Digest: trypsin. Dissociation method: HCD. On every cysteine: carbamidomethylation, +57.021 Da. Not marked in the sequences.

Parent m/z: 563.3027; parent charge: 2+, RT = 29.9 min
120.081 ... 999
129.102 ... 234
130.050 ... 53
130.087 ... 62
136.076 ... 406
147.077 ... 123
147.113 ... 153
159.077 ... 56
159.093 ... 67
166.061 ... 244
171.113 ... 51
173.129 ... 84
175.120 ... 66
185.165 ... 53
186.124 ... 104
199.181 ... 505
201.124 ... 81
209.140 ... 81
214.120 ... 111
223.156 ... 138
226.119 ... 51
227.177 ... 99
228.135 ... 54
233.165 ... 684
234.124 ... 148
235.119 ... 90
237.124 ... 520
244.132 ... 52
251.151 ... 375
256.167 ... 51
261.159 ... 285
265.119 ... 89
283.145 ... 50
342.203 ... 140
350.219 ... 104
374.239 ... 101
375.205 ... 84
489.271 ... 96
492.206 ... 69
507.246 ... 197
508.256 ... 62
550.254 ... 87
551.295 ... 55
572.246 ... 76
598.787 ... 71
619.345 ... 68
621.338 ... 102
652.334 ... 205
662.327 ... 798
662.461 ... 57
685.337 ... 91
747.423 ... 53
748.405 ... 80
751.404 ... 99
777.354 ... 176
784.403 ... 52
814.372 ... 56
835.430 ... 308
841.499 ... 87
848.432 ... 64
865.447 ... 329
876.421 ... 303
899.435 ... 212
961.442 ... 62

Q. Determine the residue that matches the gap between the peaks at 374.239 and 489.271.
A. The gap equals 115.032 and corresponds to aspartate (D), which has a residue mass of 115.027.

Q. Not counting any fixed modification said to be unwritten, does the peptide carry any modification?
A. Nope.

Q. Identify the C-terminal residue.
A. K, that is, lysine.

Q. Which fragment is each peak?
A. y1 +K at 147.113, y3 +LN at 374.239, y4 +D at 489.271, y5 +Y at 652.334, y6 +V at 751.404, b2 +FI at 261.159, b3 +N at 375.205, b7 at 865.447, y1-H2O at 129.102, y1-NH3 at 130.087, y2-NH3 at 244.132, b7-NH3 at 848.432, a2 at 233.165, Imm-F at 120.081, Imm-Y at 136.076

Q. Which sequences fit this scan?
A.
#1 FINVYDLNK (99%)
Apparently also in the isolation window: LHVDPENFR, 2+, precursor 563.79. Ions: y1 at 175.120, b2 at 251.151, b3 at 350.219, y5 at 662.327, y6 at 777.354, y7 at 876.421